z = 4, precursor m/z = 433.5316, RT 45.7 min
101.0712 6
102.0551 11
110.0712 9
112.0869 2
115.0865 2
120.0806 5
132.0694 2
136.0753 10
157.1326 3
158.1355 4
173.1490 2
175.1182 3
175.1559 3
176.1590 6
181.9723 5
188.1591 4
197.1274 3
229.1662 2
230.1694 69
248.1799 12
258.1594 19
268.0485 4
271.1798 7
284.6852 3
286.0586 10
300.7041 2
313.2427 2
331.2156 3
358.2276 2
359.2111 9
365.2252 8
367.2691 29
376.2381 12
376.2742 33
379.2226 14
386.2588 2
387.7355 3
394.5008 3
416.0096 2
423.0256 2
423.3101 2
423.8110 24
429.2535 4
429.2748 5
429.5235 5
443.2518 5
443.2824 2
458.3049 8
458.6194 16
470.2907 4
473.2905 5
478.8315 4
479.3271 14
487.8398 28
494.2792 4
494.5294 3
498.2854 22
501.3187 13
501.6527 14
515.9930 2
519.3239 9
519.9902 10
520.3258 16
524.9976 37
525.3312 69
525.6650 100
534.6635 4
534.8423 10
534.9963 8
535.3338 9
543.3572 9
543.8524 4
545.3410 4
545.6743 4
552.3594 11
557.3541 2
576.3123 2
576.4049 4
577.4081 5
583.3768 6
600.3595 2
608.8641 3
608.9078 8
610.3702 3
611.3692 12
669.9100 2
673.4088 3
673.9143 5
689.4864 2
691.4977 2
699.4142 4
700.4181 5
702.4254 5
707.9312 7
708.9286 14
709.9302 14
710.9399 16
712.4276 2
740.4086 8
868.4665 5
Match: [+229.1629]-ERLEQIK[+229.1629]K[+229.1629]
Confidence: 0.99
Mods: a TMT 6/10/11-plex tag on the N-terminus, a TMT 6/10/11-plex tag on K7 and a TMT 6/10/11-plex tag on K8 | Molecular formula: C69[13C]12H142N17[15N]3O20 | Calculated mass: 1730.1023 Da | Precursor mass error: -2.9 ppm | Share of listed intensity explained: 38% | Protein match: Eukaryotic translation initiation factor 3 subunit A (Eif3a, P23116) | Residues: 638-645 | Precursor neutral mass: 1730.097 Da
Fragment assignments: tag ion = 230.17, y1 = 376.27, y2++ = 367.27, y4++ = 487.84, y3++ = 423.81, b2-NH3 = 498.29, b2++ = 258.16, y4-NH3++ = 479.33, b4++ = 379.22, b3-NH3 = 611.37, y5++ = 552.36, E immonium = 102.06, b1 = 359.21, y5-H2O++ = 543.36, b4-NH3 = 740.41, y7+++ = 458.30, y6++ = 608.91, Q immonium = 101.07, b5++ = 443.25, precursor-NH3++++ = 429.27, precursor-NH3++++ isotope = 429.52, b5-NH3 = 868.47, y5-NH3++ = 543.85, a1 = 331.22, b7-NH3++ = 669.91, R-NH3 immonium = 112.09

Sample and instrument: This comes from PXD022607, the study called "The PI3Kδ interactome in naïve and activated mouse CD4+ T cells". Source species: Mus musculus. Experimental condition: material: CD4+ T cell blasts; extract: streptavidin affinity purification; mixed: p110δ-AviTag vs control pull-down, unstimulated vs TCR-stimulated. Digestion of the proteins employed trypsin. These are HCD spectra acquired on Q Exactive Plus.